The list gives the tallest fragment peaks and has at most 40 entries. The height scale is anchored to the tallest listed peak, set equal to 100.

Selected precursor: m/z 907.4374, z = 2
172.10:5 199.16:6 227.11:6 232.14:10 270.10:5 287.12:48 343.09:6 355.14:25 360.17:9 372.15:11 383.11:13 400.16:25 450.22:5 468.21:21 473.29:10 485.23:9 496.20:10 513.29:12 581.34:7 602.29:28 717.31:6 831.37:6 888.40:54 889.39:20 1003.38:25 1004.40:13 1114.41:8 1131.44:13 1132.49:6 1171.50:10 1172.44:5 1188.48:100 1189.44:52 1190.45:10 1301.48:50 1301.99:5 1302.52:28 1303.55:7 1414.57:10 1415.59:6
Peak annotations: 232.14 y2+ +GR; 360.17 y3+ +Q; 473.29 y4+ +L; 602.29 y5+ +E; 717.31 y6+ +D; 831.37 y7+ +N; 888.40 y8+ +G; 1003.38 y9+ +D; 1131.44 y10+ +Q; 1188.48 y11+ +G; 1301.48 y12+ +L; 1414.57 y13+ +L; 172.10 b2+ +GN; 287.12 b3+ +D; 400.16 b4+ +L; 513.29 b5+ +L; 343.09 y3-NH3+; 1114.41 y10-NH3+; 1171.50 y11-NH3+; 270.10 b3-NH3+; 383.11 b4-NH3+; 496.20 b5-NH3+; 372.15 a4+; 485.23 a5+; 889.39 y8+ isotope; 1004.40 y9+ isotope; 1132.49 y10+ isotope; 1172.44 y11-NH3+ isotope; 1189.44 y11+ isotope; 1415.59 y13+ isotope
Match: GNDLLLGQDGNDELQGR
P(correct): 99%
Theoretical neutral mass: 1812.8602 Da | Matched intensity: 83% | Bond coverage: 14 of 16 | Species: Trichodesmium erythraeum | Measured neutral mass: 1812.860 Da | Order not fixed by the main ion series: G1-N2, G16-R17

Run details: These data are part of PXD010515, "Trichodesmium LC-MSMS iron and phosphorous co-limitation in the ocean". Taxon: Trichodesmium erythraeum IMS101. Sample conditions: strain: IMS101. The protease here was trypsin. Data acquired on Orbitrap Fusion. Fragment masses are of low resolution, good to about 0.5 m/z.